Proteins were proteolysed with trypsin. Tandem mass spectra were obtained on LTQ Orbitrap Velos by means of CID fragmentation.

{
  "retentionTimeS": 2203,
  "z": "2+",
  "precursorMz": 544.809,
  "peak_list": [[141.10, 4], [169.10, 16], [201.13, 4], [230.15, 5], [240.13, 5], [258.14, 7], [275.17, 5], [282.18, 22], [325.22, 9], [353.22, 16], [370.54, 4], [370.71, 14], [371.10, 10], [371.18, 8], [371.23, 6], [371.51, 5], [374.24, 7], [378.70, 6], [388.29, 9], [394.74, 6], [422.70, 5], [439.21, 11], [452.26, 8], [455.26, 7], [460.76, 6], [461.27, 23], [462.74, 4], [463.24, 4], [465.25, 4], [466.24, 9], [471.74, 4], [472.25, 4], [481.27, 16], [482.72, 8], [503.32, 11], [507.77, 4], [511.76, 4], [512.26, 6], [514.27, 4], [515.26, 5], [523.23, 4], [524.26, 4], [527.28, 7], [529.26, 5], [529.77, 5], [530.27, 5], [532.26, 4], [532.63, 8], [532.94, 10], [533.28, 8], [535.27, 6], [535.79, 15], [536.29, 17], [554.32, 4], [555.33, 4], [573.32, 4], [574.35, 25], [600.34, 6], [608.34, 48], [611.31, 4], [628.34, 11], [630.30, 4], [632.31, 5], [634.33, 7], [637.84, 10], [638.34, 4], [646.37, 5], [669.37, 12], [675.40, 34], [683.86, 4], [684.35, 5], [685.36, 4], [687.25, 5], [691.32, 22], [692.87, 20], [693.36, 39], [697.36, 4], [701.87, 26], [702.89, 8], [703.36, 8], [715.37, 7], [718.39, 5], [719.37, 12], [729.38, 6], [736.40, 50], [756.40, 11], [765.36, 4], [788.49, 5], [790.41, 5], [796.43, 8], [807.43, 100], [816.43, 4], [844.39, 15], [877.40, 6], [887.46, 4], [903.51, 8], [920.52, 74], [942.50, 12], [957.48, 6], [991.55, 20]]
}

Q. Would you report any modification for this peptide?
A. None to report.

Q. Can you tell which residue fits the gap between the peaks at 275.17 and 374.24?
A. Difference 99.07, in line with valine (V) (residue mass 99.07).

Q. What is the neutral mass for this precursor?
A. It is 1087.603 Da, since (m/z − 1.00728) × 2 gives that value.

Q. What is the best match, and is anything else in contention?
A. PAIAQFSVQK
Estimated confidence: 99%

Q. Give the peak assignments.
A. 141.10 a2, 169.10 b2, 258.14 y2-NH3, 275.17 y2, 282.18 b3, 325.22 a4, 353.22 b4, 374.24 y3, 460.76 y8++, 461.27 y4, 481.27 b5, 536.29 parent-NH3++, 608.34 y5, 611.31 b6-NH3, 628.34 b6, 697.36 b7-H2O, 715.37 b7, 718.39 y6-H2O, 719.37 y6-NH3, 736.40 y6, 790.41 y7-NH3, 796.43 b8-H2O, 807.43 y7, 920.52 y8, 942.50 b9, 991.55 y9

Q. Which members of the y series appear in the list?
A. y2, y3, y4, y5, y6, y7, y8 and y9.

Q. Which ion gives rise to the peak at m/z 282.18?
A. Peak m/z 282.18 -> b3: the first 3 residues (PAI), charge 1+.

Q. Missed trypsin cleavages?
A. No missed sites.